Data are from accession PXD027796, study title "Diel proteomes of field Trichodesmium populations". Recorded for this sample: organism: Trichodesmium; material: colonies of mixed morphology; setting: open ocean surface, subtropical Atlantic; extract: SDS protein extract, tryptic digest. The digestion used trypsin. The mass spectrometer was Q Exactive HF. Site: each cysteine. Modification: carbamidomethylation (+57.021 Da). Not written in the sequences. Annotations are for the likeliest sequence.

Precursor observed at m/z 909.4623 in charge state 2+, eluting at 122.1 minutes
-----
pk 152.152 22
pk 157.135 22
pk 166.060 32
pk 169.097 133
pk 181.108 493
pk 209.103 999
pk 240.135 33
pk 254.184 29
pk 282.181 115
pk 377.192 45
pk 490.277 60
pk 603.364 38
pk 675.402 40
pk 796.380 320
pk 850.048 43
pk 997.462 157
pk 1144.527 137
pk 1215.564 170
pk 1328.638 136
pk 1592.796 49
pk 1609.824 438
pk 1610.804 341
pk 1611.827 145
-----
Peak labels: y7 796.380, y9 +SN 997.462, y10 +F 1144.527, y11 +A 1215.564, y12 +L 1328.638, y15 +PAI 1609.824, b2 +HA 209.103, b4 +PA 377.192, b5 +I 490.277, b6 +L 603.364, y15-17 1592.796, a2 181.108, int(AP) 169.097, int(APA) 240.135, int(PAI) 282.181
Peptide call: HAPAILAFSNPSTNSYK (0.90)
Modified residues: none; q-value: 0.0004; Neutral mass: 1816.910 Da